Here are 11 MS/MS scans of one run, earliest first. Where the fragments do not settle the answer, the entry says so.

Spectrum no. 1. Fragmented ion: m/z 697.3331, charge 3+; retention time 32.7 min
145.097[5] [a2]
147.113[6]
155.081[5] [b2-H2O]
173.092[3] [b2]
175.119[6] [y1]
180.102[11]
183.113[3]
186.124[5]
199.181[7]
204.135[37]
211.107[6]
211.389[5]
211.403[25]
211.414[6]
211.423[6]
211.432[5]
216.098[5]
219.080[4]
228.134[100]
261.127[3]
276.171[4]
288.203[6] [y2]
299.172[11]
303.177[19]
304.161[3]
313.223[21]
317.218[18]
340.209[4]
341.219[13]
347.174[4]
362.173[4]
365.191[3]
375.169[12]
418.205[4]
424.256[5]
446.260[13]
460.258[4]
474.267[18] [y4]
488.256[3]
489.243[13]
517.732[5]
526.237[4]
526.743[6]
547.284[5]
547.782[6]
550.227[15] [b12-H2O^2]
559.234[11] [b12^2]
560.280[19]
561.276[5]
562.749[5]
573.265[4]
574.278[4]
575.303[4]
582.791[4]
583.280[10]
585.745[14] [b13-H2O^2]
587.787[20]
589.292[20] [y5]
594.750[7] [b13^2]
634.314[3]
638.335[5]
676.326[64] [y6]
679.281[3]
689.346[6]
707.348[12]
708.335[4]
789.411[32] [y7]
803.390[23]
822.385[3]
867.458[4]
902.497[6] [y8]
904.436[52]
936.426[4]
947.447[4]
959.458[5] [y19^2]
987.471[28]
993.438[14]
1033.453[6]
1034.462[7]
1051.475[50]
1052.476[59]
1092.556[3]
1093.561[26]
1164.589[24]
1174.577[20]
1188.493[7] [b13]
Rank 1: ATGTM[+15.9949]GEHSATGALLSN[+0.9840]GEIR
Est. probability: 90%
Modified residues: oxidation on M5 and deamidation on N17; Precursor mass error: +1.4 ppm; Bonds covered: 9 of 20; Organism: Synechocystis sp.

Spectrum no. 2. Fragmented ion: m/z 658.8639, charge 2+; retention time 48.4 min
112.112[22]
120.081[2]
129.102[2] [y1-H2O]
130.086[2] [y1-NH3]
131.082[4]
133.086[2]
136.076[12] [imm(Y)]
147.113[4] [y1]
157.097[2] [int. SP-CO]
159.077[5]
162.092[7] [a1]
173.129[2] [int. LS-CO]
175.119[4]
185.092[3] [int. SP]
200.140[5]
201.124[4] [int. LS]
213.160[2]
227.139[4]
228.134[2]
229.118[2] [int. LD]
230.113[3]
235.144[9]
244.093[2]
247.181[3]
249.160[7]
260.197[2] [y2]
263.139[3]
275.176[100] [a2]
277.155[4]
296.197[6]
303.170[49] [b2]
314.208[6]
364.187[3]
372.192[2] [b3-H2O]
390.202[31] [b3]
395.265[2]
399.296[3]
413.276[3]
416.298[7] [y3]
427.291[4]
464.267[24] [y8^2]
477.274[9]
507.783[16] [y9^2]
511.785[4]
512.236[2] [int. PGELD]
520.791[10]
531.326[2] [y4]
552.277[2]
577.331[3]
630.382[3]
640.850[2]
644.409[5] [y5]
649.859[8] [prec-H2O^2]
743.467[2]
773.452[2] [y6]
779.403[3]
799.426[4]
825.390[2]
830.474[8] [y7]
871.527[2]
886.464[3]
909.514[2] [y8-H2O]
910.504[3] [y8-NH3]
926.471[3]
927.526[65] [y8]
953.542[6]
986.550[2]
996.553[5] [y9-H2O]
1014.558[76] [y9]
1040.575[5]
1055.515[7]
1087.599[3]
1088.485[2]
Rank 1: [+26.0157]-YLSPGELDRIK
Est. probability: 55%

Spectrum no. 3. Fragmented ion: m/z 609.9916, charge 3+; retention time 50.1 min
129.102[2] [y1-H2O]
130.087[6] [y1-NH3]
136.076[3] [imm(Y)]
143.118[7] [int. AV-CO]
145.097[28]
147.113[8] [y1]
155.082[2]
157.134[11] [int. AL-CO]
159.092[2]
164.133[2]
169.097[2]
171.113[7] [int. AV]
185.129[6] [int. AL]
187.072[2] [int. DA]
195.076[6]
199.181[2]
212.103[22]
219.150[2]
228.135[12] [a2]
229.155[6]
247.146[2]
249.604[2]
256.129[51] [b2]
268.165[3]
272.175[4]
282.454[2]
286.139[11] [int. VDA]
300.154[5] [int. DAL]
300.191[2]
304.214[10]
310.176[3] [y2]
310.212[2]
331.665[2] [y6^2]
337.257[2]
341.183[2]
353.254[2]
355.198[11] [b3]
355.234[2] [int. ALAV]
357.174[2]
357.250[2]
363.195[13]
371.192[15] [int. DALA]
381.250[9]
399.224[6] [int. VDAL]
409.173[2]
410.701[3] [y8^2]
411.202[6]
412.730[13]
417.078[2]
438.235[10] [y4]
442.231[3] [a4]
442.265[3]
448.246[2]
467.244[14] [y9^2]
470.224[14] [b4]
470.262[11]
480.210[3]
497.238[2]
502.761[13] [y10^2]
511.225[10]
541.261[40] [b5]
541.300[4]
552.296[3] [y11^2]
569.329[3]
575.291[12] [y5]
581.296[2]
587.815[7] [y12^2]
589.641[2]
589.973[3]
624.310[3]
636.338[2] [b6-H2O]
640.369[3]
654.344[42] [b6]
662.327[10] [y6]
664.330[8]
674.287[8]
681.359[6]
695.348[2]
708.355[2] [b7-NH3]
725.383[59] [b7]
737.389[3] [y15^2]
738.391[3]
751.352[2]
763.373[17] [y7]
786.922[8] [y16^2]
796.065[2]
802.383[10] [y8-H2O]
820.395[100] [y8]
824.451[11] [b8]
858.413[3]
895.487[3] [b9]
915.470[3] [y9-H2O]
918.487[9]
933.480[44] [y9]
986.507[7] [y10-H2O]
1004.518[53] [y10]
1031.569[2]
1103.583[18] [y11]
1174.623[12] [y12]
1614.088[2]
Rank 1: [+26.0157]-TQVDALAVAIGTSHGAYK
Est. probability: 90%
Modified residues: an acetaldehyde adduct on the N-terminus; Precursor mass error: +0.2 ppm; Bonds covered: 15 of 17; Organism: Synechocystis sp.

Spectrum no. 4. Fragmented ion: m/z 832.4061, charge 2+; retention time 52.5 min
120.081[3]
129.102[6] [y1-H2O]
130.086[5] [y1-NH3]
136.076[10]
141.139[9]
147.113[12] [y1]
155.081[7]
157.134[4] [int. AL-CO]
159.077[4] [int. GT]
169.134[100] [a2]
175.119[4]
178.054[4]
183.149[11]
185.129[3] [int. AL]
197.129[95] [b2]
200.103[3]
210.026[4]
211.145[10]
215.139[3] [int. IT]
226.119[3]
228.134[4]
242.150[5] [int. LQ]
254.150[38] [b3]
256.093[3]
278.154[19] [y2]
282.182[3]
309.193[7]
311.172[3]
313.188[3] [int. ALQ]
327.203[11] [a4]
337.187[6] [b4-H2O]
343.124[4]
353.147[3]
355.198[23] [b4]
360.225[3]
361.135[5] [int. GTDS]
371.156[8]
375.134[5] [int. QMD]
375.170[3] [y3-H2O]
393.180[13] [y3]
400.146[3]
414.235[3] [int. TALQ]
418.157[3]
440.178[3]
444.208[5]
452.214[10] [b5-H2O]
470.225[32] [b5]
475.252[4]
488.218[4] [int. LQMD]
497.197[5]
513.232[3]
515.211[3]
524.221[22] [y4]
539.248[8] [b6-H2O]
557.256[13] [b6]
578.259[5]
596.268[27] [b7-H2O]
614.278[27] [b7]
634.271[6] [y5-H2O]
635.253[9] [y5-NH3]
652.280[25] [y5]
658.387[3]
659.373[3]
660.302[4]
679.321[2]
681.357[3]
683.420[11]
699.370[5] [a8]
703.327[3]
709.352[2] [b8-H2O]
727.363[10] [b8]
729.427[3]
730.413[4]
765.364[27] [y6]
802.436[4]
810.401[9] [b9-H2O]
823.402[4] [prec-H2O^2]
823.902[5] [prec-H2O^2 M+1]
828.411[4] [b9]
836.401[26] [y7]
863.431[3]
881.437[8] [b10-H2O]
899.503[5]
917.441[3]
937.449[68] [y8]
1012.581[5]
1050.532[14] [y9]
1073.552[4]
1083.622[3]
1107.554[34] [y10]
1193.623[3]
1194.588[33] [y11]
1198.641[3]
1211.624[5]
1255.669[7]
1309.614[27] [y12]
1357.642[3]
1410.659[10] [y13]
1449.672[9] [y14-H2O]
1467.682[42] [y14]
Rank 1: [+26.0157]-VAGTDSGITALQMDMK
Est. probability: 85%
Modified residues: an acetaldehyde adduct on the N-terminus; Precursor mass error: +1.2 ppm; Bonds covered: 14 of 15; Organism: Synechocystis sp.

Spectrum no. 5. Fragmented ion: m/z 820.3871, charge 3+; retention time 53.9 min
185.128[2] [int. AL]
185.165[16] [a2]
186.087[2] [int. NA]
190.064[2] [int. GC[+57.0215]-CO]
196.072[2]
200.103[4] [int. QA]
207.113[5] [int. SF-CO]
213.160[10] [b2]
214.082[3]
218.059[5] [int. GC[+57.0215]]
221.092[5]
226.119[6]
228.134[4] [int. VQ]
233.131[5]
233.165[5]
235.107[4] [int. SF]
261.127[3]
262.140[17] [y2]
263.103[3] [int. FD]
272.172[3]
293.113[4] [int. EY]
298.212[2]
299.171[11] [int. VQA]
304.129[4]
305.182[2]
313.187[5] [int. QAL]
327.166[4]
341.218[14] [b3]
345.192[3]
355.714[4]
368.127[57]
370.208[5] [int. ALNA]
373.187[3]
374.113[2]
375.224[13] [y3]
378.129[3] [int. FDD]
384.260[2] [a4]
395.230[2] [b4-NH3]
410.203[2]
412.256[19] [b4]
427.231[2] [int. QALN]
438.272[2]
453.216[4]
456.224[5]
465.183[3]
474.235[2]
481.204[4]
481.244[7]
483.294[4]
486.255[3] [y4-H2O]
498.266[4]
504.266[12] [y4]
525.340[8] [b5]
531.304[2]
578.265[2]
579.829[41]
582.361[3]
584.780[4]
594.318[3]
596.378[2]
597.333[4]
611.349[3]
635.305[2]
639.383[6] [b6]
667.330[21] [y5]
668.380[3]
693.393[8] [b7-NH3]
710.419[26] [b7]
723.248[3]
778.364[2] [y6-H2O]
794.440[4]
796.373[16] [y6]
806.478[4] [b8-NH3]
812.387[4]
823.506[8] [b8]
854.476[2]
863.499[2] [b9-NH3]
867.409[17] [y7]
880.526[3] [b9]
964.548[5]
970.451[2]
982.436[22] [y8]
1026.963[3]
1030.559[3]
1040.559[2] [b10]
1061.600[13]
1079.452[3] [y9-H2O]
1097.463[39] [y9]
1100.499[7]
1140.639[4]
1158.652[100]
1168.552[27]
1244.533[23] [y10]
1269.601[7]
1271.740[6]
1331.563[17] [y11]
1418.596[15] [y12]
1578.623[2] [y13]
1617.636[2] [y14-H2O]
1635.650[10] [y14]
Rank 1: IVQALNALGC[+57.0215]SSFDDAEYEIDK via the M+1 peak
Est. probability: 99%
Modified residues: carbamidomethylation on C10; Bonds covered: 19 of 21; Organism: Synechocystis sp.

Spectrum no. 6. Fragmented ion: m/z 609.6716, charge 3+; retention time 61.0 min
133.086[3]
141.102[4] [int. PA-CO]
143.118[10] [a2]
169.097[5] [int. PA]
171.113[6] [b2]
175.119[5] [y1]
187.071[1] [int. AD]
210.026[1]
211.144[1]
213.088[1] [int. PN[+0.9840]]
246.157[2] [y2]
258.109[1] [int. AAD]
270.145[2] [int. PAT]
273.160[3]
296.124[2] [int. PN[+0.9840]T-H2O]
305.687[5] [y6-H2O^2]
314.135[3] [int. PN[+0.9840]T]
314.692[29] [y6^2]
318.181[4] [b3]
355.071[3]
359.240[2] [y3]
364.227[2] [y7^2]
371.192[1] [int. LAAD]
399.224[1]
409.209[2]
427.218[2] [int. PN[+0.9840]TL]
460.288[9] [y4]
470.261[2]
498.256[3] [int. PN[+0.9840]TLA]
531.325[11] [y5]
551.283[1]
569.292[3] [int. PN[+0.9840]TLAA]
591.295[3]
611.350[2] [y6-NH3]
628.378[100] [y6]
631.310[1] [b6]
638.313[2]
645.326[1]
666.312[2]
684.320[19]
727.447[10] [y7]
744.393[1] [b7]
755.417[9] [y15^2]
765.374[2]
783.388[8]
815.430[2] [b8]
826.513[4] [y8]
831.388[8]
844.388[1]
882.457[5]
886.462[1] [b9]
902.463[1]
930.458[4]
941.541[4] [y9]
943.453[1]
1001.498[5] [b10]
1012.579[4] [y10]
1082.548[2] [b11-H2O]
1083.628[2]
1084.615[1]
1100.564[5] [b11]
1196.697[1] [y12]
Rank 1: GIFPN[+0.9840]TLAADVVPATIAR
Est. probability: 95%
Modified residues: deamidation on N5; Precursor mass error: -0.5 ppm; Bonds covered: 14 of 17; Organism: Synechocystis sp.

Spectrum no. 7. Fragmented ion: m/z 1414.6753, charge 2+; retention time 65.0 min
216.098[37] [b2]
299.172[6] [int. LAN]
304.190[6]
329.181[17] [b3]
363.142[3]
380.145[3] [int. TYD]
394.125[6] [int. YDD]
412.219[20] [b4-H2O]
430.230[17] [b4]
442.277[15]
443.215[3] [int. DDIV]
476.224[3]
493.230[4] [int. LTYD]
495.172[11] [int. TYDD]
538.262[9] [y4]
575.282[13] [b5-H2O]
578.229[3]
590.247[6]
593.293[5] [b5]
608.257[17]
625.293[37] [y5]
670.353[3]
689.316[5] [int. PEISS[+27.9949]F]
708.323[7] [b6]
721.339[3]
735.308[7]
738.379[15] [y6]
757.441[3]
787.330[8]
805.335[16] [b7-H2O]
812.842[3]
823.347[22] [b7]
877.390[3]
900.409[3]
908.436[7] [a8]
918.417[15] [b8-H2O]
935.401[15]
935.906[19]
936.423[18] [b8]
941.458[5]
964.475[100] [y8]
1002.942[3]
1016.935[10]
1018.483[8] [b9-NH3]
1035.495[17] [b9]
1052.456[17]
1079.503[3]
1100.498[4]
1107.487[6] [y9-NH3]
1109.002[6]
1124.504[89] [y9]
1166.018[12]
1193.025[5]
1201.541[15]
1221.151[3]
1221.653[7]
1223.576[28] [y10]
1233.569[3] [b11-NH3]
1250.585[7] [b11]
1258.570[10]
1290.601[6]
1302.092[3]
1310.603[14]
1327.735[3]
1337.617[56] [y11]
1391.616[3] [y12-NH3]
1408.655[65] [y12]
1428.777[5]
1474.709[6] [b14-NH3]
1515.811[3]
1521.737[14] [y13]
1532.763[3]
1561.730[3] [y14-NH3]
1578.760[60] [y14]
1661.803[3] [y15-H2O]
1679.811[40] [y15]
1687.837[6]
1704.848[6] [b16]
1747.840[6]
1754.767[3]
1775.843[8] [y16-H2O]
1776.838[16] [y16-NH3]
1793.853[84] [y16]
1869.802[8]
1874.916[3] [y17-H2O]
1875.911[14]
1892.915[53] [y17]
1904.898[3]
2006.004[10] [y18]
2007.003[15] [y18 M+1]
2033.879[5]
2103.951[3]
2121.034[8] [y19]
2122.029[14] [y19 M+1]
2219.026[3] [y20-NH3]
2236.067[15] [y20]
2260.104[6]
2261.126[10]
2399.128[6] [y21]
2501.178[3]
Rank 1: SQLTYDDIVNTGLANVC[+57.0215]PEISS[+27.9949]FTR
Est. probability: 50%
Next best: SQLTYDDIVNTGLANVC[+57.0215]PEISSFT[+27.9949]R, 35%
The site of the modification is ambiguous.
Organism: Synechocystis sp.

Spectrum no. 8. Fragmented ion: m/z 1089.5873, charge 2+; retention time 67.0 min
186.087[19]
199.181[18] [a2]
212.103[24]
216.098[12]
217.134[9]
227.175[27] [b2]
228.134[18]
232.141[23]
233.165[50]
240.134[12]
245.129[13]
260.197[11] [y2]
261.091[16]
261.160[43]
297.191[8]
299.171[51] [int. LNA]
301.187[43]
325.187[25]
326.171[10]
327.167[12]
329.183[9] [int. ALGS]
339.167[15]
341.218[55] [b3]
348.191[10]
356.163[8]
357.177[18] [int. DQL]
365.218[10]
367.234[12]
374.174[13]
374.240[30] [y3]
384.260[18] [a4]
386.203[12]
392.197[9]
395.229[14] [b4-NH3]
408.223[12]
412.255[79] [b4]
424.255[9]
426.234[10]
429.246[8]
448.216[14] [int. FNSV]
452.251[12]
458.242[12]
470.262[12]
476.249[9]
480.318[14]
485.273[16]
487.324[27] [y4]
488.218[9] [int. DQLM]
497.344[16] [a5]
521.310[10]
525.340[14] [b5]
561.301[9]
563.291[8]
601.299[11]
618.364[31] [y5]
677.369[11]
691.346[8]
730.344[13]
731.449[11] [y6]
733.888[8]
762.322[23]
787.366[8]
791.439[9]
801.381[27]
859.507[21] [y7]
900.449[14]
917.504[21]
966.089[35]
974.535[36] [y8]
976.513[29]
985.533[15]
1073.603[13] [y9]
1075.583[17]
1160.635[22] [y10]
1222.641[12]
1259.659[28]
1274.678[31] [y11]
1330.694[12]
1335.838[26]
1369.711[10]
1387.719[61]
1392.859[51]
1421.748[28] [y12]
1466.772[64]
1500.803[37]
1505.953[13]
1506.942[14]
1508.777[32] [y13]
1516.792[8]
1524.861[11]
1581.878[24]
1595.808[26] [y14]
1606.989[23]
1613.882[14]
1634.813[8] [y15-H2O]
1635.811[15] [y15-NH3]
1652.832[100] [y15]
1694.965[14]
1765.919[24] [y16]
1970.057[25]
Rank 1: LLNALGSSFNSVDQLMLNIK via the M+1 peak
Est. probability: 99%
Modified residues: none; Bonds covered: 17 of 19; Organism: Synechocystis sp.

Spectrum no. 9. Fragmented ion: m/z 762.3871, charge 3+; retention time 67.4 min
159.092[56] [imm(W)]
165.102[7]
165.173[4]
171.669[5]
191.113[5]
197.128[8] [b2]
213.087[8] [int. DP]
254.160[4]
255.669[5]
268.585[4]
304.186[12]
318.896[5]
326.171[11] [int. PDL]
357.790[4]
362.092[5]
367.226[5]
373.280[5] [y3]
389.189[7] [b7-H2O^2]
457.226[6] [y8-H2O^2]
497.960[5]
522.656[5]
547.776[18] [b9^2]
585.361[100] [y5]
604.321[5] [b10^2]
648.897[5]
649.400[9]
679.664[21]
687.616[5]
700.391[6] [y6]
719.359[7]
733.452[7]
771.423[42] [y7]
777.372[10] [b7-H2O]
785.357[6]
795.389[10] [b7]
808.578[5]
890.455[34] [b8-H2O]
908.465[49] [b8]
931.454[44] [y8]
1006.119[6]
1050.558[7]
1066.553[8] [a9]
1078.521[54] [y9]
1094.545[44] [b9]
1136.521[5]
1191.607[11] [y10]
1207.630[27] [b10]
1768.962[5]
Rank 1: [+26.0157]-LGTIC[+57.0215]HSLWLFC[+57.0215]ADPDLLK
Est. probability: 75%

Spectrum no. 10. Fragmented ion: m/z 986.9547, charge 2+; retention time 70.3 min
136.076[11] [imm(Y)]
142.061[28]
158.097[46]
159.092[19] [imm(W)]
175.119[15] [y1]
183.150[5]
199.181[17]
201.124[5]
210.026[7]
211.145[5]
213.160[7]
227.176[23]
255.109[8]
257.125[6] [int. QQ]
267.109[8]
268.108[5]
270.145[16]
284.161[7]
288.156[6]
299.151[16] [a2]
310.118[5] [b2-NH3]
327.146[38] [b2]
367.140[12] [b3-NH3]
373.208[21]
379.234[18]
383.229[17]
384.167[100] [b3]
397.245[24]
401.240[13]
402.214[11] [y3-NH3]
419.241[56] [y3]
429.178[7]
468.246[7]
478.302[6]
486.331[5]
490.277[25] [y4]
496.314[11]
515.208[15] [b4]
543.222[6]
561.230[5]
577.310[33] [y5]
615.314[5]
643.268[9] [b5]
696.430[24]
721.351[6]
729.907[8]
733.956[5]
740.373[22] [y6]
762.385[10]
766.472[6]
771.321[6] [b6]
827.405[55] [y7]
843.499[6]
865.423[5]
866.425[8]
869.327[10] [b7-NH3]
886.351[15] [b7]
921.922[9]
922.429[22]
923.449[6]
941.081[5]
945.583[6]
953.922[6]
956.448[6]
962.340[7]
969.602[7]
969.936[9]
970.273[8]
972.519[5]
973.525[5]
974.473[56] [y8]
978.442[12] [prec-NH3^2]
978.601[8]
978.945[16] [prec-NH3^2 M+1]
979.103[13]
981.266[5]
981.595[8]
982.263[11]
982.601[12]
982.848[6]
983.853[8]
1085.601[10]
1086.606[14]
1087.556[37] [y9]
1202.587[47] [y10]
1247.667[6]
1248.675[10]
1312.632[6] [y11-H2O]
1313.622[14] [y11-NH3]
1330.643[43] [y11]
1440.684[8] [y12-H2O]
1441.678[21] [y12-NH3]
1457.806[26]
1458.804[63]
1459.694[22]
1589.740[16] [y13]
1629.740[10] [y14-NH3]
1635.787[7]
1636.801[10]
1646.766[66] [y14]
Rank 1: [+26.0157]-NWGMQQDLFSYSAPFR
Est. probability: 60%

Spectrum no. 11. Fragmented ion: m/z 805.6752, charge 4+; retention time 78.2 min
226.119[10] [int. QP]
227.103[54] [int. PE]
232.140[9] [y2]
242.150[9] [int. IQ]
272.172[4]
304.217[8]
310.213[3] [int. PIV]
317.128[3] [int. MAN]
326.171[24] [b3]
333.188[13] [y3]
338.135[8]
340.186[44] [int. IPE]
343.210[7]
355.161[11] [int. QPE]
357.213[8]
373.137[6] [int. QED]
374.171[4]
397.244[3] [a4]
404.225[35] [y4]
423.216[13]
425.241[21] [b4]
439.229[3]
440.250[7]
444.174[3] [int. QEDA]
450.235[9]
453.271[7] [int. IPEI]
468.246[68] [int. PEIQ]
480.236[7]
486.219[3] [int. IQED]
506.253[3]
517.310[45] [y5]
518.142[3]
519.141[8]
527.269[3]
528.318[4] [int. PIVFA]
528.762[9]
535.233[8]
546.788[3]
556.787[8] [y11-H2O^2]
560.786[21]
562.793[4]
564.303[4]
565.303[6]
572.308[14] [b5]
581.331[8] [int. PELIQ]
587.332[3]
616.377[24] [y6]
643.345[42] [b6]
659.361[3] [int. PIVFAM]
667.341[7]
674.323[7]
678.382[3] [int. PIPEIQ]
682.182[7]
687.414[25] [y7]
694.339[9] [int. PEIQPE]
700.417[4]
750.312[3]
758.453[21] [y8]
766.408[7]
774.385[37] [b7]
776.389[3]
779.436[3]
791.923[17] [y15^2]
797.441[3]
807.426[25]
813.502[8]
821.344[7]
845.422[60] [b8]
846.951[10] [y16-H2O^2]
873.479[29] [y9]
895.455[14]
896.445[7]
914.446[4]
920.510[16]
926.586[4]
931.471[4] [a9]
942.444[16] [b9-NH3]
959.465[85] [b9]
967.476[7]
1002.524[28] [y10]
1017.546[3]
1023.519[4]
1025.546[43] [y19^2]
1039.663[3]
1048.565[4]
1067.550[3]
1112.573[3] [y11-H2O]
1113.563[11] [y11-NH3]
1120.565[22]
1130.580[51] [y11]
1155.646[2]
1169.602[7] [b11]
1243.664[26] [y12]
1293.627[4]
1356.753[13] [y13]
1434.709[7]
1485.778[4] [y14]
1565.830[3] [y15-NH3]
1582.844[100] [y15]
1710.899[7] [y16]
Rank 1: DPIVFAMANPIPEIQPELIQEDAAVIATGR via the M+1 peak
Est. probability: 98%
Modified residues: none; Bonds covered: 23 of 29; Organism: Synechocystis sp.

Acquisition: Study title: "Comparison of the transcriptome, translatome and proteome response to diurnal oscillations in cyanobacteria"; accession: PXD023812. Taxon: Synechocystis sp. PCC 6803 substr. GT-I. Sample details: strain: PCC 6803 substrain GT-I; material: cells; medium: BG-11; setting: turbidostat photobioreactor, artificial day-night light regime, 7% CO2. The peptides come from proteins digested with trypsin. Mass spectrometer: Q Exactive HF. Fragmentation method: HCD.